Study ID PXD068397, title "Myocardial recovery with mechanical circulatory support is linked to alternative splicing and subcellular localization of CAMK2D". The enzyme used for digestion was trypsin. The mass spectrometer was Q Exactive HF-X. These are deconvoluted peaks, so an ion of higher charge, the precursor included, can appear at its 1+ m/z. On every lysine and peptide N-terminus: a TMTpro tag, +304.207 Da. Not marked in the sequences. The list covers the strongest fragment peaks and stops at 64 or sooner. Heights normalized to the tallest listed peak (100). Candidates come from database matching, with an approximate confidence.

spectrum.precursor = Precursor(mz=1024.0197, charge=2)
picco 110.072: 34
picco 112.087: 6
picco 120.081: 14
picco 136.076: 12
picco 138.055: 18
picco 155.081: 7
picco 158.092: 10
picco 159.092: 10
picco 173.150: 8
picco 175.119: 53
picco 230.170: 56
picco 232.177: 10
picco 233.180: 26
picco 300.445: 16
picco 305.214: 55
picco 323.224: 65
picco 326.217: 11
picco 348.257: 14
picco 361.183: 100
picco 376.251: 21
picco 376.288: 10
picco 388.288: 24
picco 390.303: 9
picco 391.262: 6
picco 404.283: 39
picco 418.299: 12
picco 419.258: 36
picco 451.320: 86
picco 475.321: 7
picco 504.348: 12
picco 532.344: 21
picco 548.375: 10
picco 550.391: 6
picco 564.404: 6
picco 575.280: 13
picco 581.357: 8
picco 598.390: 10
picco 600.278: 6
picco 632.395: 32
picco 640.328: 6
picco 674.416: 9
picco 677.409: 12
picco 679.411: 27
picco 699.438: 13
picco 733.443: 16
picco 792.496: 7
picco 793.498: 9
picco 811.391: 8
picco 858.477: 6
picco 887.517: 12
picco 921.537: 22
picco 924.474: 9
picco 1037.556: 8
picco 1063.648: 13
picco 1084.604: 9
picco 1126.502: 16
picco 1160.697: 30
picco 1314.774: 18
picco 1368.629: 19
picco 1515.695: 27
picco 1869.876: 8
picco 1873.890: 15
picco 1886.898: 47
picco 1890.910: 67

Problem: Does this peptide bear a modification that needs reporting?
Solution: Yes. Mods: deamidation on Q5.

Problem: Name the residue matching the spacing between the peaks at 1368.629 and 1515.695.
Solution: Gap 147.066: phenylalanine (F), residue mass 147.068.

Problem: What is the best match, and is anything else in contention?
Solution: NIFLQ[+0.9840]YASTEVDGER
Conf.: confident

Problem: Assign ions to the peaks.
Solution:
y1+: 175.119
y3+: 361.183
y5+: 575.280
y10+: 1126.502
y12+: 1368.629
y13+: 1515.695
b1+: 419.258
b2+: 532.344
b3+: 679.411
b4+: 792.496
b5+: 921.537
b6+: 1084.604
y1-NH3+: 158.092
a1+: 391.262
a2+: 504.348
immonium R-NH3: 112.087
immonium F: 120.081
immonium Y: 136.076
whole tag: 305.214

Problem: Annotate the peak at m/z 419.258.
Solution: The ion b1+ gives the peak at m/z 419.258; it corresponds to the first residue (N), charge 1+.

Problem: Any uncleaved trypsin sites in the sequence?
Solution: Missed cleavages: none.

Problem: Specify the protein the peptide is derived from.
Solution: Electrogenic aspartate/glutamate antiporter SLC25A12, mitochondrial (SLC25A12, O75746), residues 18 to 32.